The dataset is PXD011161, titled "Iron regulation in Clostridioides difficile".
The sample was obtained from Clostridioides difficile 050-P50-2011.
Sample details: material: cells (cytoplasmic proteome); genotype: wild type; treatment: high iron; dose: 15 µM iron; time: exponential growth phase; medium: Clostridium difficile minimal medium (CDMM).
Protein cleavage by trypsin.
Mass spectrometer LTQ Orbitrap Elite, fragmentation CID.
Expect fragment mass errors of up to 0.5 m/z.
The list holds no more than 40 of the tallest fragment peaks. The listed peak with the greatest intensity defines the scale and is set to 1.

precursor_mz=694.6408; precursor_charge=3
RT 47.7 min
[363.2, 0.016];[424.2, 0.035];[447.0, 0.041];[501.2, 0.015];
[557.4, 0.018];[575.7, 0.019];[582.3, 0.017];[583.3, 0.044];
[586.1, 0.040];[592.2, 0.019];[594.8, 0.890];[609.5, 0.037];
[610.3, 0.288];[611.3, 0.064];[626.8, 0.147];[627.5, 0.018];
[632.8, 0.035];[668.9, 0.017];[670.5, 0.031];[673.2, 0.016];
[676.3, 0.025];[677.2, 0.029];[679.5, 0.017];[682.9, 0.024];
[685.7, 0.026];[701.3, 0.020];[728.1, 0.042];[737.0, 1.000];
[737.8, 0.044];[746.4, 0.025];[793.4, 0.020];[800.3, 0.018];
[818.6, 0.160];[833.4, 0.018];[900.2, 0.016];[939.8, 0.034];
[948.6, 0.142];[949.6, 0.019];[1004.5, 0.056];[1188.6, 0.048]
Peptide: GEPYYPGTNVGNSYGYSEK (99%)
Modified residues: none; Theoretical neutral mass: 2080.9014 Da; Mass error: -0.4 ppm; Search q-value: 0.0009; Measured neutral mass: 2080.901 Da
Assigned peaks:
[363.2, 0.016] <y3>;[424.2, 0.035] <?>;[447.0, 0.041] <?>;[501.2, 0.015] <?>;
[557.4, 0.018] <?>;[575.7, 0.019] <?>;[582.3, 0.017] <?>;[583.3, 0.044] <y5>;
[586.1, 0.040] <?>;[592.2, 0.019] <?>;[594.8, 0.890] <?>;[609.5, 0.037] <y11++>;
[610.3, 0.288] <b5>;[611.3, 0.064] <b5 M+1>;[626.8, 0.147] <?>;[627.5, 0.018] <?>;
[632.8, 0.035] <?>;[668.9, 0.017] <?>;[670.5, 0.031] <?>;[673.2, 0.016] <?>;
[676.3, 0.025] <?>;[677.2, 0.029] <?>;[679.5, 0.017] <?>;[682.9, 0.024] <?>;
[685.7, 0.026] <?>;[701.3, 0.020] <?>;[728.1, 0.042] <?>;[737.0, 1.000] <y14++>;
[737.8, 0.044] <?>;[746.4, 0.025] <?>;[793.4, 0.020] <?>;[800.3, 0.018] <?>;
[818.6, 0.160] <y15++>;[833.4, 0.018] <y7>;[900.2, 0.016] <?>;[939.8, 0.034] <?>;
[948.6, 0.142] <y17++>;[949.6, 0.019] <?>;[1004.5, 0.056] <y9>;[1188.6, 0.048] <?>